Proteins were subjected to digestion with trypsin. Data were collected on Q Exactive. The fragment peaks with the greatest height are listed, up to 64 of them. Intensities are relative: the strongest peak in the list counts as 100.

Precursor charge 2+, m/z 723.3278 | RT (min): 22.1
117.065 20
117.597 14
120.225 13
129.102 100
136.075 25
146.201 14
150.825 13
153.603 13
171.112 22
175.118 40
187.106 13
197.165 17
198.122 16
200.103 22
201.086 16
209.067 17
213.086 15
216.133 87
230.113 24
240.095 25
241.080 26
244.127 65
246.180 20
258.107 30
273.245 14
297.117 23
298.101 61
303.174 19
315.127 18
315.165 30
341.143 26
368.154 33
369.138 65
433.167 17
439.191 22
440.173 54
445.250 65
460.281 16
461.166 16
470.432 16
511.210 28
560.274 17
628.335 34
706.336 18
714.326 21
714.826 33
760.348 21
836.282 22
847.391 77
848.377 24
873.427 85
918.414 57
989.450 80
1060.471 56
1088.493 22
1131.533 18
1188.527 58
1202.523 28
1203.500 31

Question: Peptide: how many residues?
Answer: A total of 15 residues.

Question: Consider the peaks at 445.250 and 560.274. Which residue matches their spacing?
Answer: The gap amounts to 115.024; the matching residue is aspartate (D) at residue mass 115.027.

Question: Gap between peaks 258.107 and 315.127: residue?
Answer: The residue mass of glycine (G) is 57.021, which matches the gap of 57.020.

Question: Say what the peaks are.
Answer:
175.12  y1 +R
303.17  y2 +Q
445.25  y4 +AA
560.27  y5 +D
760.35  y7 +AE
847.39  y8 +S
918.41  y9 +A
989.45  y10 +A
1131.53  y12 +AA
258.11  b2 +QE
315.13  b3 +G
240.10  b2-H2O
241.08  b2-NH3
297.12  b3-H2O
298.10  b3-NH3
368.15  b4-H2O
369.14  b4-NH3
439.19  b5-H2O
440.17  b5-NH3
511.21  b6-NH3
230.11  a2
714.33  p-H2O^2
714.83  p-NH3^2
200.10  internal AQ
201.09  internal AE

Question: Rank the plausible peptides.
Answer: QEGAAAASAEDAAQR (almost certain, 99%)

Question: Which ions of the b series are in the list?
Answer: b2 and b3.

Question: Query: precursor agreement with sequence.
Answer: The calculated m/z comes out at 723.3344, for an error of -9.1 ppm.

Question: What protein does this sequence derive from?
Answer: Nitrogen regulation protein B (NITMOv2_3971, A0A0K2GHC1), residues 22 to 36.